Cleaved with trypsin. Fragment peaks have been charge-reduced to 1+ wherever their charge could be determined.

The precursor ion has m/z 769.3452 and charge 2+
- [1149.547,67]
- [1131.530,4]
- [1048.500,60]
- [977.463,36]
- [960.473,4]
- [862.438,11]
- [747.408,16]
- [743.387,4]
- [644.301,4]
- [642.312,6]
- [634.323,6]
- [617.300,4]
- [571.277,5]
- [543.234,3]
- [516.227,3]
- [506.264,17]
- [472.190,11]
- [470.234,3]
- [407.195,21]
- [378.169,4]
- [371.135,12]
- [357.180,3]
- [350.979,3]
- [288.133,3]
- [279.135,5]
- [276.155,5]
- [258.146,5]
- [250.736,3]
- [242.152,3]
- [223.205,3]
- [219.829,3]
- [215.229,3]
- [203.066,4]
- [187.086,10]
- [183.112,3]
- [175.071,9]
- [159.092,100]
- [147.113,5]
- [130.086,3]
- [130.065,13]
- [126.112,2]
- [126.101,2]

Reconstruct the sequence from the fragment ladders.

Since the precursor at m/z 769.3452 has charge 2+, its neutral mass is 1536.676 Da.

y series (read from the C-terminus; start 19.018, water plus a proton):
y1 147.113: +128.095 = K
y2 276.155: +129.042 = E
y3 407.195: +131.040 = M
y4 506.264: +99.069 = V
y5 634.323: +128.059 = Q
y6 747.408: +113.085 = L/I
y7 862.438: +115.030 = D
y8 977.463: +115.025 = D
y9 1048.500: +71.037 = A
y10 1149.547: +101.047 = T
What is left from the last y ion to MH+: 388.14 = an unresolved gap

What the steps support is {388.14}TADDLQVMEK; they leave the rest open. L = Leu or Ile.

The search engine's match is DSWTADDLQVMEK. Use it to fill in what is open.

DSW accounts for the 388.14 gap (calc. 388.138).
The whole peptide comes to 1536.677 Da, against 1536.676 measured.

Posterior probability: 99%
Ion assignments: y_1-NH3+ = 130.086; y_1+ = 147.113; imm(W) = 159.092; a_2+ = 175.071; b_2+ = 203.066; internal-LQ = 242.152; y_2-H2O+ = 258.146; y_2+ = 276.155; internal-WT = 288.133; internal-DLQ = 357.180; b_3-H2O+ = 371.135; y_3+ = 407.195; y_4+ = 506.264; y_5-NH3+ = 617.300; y_5+ = 634.323; y_6+ = 747.408; y_7+ = 862.438; y_8+ = 977.463; y_9+ = 1048.500; y_10-H2O+ = 1131.530; y_10+ = 1149.547